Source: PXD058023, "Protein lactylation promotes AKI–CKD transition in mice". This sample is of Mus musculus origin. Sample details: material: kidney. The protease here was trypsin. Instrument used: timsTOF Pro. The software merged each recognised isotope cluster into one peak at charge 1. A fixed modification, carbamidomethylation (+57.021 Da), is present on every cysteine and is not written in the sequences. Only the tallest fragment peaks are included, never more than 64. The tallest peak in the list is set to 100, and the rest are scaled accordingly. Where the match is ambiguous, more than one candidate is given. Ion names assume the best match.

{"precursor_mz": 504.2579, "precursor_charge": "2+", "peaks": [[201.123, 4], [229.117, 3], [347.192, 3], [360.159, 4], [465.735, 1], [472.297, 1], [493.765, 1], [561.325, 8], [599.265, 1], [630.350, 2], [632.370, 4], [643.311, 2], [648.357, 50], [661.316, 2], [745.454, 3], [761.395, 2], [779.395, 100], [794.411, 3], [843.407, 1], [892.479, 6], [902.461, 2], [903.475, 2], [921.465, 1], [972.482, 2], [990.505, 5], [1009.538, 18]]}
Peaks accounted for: a2 = 201.12, b2 = 229.12, y3 = 347.19, b3 = 360.16, y4 = 561.33, y5-H2O = 630.35, b5-H2O = 643.31, y5 = 648.36, b5 = 661.32, y6-H2O = 761.40, y6 = 779.40, y7 = 892.48
Likeliest peptide: DLMSK(hib)AEK
ID confidence: 0.90
Modified residues: hydroxyisobutyrylation on K5
Mass error: +0.7 ppm
Share of listed intensity explained: 80%
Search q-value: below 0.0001
Protein: Phosphoglycerate kinase 1 (Pgk1, P09411)
Neutral mass: 1006.501 Da
Residues whose order the peaks leave open: A6-K8